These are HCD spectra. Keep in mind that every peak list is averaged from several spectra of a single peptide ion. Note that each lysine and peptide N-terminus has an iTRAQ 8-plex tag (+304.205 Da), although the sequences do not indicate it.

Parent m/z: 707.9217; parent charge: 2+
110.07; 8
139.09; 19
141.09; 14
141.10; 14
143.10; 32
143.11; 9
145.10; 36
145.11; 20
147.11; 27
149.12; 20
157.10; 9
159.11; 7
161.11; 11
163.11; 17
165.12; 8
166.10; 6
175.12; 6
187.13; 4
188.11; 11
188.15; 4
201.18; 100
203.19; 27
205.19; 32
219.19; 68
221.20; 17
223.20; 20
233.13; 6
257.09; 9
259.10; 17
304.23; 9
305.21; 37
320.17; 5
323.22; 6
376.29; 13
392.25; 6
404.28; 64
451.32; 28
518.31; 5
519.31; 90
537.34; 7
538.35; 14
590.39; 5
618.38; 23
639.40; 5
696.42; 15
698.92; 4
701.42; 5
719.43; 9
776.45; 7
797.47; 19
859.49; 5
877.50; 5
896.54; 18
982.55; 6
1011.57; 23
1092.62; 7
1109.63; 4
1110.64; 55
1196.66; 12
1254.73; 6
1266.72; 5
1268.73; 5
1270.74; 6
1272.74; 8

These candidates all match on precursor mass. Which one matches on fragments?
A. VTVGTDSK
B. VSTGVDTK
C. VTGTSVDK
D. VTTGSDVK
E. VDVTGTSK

E, which is VDVTGTSK. Match counts for b and y ions: 5 for A, 3 for B, 3 for C, 3 for D and 13 for E.

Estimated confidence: 99%
Assigned peaks: 451.32 -> y1 +K | 538.35 -> y2 +S | 639.40 -> y3 +T | 696.42 -> y4 +G | 797.47 -> y5 +T | 896.54 -> y6 +V | 1011.57 -> y7 +D | 404.28 -> b1 +V | 519.31 -> b2 +D | 618.38 -> b3 +V | 719.43 -> b4 +T | 776.45 -> b5 +G | 877.50 -> b6 +T | 701.42 -> b4-H2O | 859.49 -> b6-H2O | 376.29 -> a1 | 590.39 -> a3 | 698.92 -> p-H2O++ | 305.21 -> tag ion